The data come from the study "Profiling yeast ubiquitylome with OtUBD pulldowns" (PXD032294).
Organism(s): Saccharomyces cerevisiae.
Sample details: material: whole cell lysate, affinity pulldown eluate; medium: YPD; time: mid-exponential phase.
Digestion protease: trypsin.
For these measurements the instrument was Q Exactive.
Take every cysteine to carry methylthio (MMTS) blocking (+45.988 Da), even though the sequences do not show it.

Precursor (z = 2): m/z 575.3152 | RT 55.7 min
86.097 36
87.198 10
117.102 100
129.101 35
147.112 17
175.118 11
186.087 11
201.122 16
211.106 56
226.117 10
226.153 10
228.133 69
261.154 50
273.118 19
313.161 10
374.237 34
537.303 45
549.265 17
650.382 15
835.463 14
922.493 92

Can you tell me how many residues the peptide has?
10 residues long.

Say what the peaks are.
- 147.112: y1
- 261.154: y2
- 374.237: y3
- 537.303: y4
- 650.382: y5
- 835.463: y7
- 922.493: y8
- 228.133: b2
- 129.101: y1-H2O
- 211.106: b2-NH3
- 186.087: int. GQ
- 273.118: int. QSG
- 86.097: immonium L/I

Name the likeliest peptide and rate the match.
VQSGQIYINK
Assignment confidence: 0.99

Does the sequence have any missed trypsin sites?
No.

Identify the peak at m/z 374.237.
It is y3 at m/z 374.237: the last 3 residues (INK), charge 1+.

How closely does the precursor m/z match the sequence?
The calculated m/z is 575.3168, so the error is -2.7 ppm.